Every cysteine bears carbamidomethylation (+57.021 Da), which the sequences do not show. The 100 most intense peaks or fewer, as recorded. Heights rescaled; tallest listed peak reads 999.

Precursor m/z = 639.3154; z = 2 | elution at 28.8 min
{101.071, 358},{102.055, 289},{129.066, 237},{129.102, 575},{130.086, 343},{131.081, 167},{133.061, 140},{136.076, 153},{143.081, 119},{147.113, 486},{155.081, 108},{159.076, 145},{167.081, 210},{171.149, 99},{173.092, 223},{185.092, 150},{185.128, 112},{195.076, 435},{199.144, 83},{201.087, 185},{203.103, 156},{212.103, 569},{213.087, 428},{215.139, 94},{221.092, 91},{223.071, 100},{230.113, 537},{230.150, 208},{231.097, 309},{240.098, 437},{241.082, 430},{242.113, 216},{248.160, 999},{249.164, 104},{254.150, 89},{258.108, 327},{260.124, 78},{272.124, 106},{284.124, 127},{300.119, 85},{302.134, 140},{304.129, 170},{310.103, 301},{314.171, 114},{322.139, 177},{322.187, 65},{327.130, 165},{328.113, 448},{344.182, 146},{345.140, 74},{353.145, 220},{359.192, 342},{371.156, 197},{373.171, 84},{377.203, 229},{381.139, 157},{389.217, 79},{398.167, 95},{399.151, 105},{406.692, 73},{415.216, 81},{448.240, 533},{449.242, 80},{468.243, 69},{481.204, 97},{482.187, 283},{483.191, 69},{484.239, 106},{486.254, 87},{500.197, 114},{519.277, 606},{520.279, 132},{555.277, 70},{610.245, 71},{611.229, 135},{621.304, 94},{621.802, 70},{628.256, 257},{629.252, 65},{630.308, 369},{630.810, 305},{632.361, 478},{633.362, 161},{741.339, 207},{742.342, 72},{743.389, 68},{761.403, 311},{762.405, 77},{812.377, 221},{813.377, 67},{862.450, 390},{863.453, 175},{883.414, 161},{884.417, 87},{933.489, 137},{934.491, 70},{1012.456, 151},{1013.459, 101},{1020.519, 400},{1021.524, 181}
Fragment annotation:
* 101.071 = a1
* 102.055 = imm(E)
* 129.102 = y1-H2O
* 130.086 = y1-NH3
* 131.081 = int SA-CO
* 143.081 = int AA
* 147.113 = y1
* 155.081 = int AT-H2O
* 159.076 = int SA
* 173.092 = int AT
* 185.128 = int LA
* 201.087 = int AE
* 203.103 = int TE-CO
* 213.087 = int TE-H2O
* 230.113 = a2
* 230.150 = y2-H2O
* 231.097 = int TE
* 240.098 = b2-H2O
* 241.082 = b2-NH3
* 242.113 = int SAT-H2O
* 248.160 = y2
* 249.164 = y2 isotope
* 258.108 = b2
* 260.124 = int SAT
* 272.124 = int AAE
* 284.124 = int ATE-H2O
* 302.134 = int ATE
* 314.171 = int ELA
* 327.130 = b3-H2O
* 328.113 = b3-NH3
* 344.182 = int TEL
* 345.140 = b3
* 359.192 = y3-H2O
* 373.171 = int AAET
* 377.203 = y3
* 398.167 = b4-H2O
* 399.151 = b4-NH3
* 415.216 = int ATEL
* 448.240 = y4
* 449.242 = y4 isotope
* 500.197 = b5-NH3
* 519.277 = y5
* 520.279 = y5 isotope
* 628.256 = b6-H2O
* 630.308 = prec-H2O++
* 630.810 = prec-H2O++ isotope
* 632.361 = y6
* 633.362 = y6 isotope
* 741.339 = b7-H2O
* 742.342 = b7-H2O isotope
* 743.389 = y7-H2O
* 761.403 = y7
* 762.405 = y7 isotope
* 812.377 = b8-H2O
* 813.377 = b8-H2O isotope
* 862.450 = y8
* 863.453 = y8 isotope
* 883.414 = b9-H2O
* 884.417 = b9-H2O isotope
* 933.489 = y9
* 934.491 = y9 isotope
* 1012.456 = b10-H2O
* 1013.459 = b10-H2O isotope
* 1020.519 = y10
* 1021.524 = y10 isotope
Candidate: QESATELAAETK - 99%
Calculated monoisotopic mass: 1276.6147 Da; Mass error: +1.2 ppm; Explained intensity: 75%; Observed mass: 1276.616 Da

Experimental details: Organism: Synechococcus elongatus PCC 7942 = FACHB-805. Sample conditions: strain: PCC 7942; material: isolated thylakoid membranes; genotype: wild type; medium: BG11; treatment: growth light (40 µmol photons m-2 s-1); time: 14 days. Protein digestion was performed with trypsin. The experiment used Q Exactive as its mass spectrometer.